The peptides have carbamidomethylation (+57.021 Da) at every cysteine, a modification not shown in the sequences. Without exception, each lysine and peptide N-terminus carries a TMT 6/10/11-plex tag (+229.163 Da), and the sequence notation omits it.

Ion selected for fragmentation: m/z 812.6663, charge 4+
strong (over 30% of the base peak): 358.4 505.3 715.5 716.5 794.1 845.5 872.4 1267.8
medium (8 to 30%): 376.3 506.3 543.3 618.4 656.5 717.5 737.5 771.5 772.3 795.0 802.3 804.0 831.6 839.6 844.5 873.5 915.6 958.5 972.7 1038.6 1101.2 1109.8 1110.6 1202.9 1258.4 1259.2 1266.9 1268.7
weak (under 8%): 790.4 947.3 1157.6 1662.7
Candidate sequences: {"LTVIDTPGFGDQINNENCWEPIEK": "90%"}
PTMs: only the fixed ones
Formula: C138[13C]8H225N33[15N]2O46S
Calculated monoisotopic mass: 3246.6273 Da
Intensity explained: 60%
Source protein: Neuronal-specific septin-3 (SEPTIN3, Q9UH03)
Residues: 121-144
Organism: Homo sapiens
Precursor neutral mass: 3246.636 Da
Interpreted peaks:
mz,ion
358.4,y(4)(2+) or y(1)-H2O
376.3,y(1)
505.3,y(2)
506.3,y(2) iso1
543.3,b(3)
618.4,y(3)
656.5,b(4)
715.5,y(4)
716.5,y(4) iso1
737.5,b(12)(2+)
771.5,b(5)
794.1,b(13)(2+)
831.6,y(11)(2+)
844.5,y(5)
872.4,b(6)
873.5,b(6) iso1
972.7,b(16)(2+)
1109.8,b(18)(2+)
1202.9,b(19)(2+)
1258.4,b(20)-H2O(2+)
1266.9,b(20)(2+)

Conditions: Sample from Homo sapiens. Digestion of the proteins employed trypsin. The instrument in this experiment was Orbitrap Fusion; ions were fragmented by CID. Fragment m/z values are accurate only to about 0.5.